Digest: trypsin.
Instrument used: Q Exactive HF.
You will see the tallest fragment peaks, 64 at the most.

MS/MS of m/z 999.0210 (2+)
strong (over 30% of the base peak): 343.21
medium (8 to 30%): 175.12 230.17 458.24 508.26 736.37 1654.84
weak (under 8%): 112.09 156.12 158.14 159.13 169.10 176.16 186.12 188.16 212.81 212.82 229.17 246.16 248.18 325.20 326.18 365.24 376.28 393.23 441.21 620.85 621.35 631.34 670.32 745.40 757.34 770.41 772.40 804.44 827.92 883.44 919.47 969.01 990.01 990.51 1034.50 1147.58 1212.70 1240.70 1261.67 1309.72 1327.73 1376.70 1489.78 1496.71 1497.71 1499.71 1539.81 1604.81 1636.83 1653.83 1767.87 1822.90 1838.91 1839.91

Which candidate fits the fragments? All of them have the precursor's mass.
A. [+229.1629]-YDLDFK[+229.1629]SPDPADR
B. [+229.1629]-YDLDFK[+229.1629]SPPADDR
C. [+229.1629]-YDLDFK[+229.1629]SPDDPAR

C, which is [+229.1629]-YDLDFK[+229.1629]SPDDPAR.

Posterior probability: 99%
Fragment ions: 175.12 y1, 246.16 y2, 343.21 y3, 458.24 y4, 670.32 y6, 757.34 y7, 1261.67 y9, 631.34 y9^2, 1376.70 y10, 1489.78 y11, 745.40 y11^2, 1604.81 y12, 393.23 b1, 508.26 b2, 621.35 b3, 736.37 b4, 883.44 b5, 1240.70 b6, 620.85 b6^2, 1327.73 b7, 1539.81 b9, 770.41 b9^2, 1654.84 b10, 827.92 b10^2, 325.20 y3-H2O, 326.18 y3-NH3, 441.21 y4-NH3, 1309.72 b7-H2O, 1636.83 b10-H2O, 365.24 a1, 1212.70 a6, 990.01 precursor-H2O^2, 990.51 precursor-NH3^2, 169.10 internal-PA, 112.09 R-NH3 immonium, 230.17 whole tag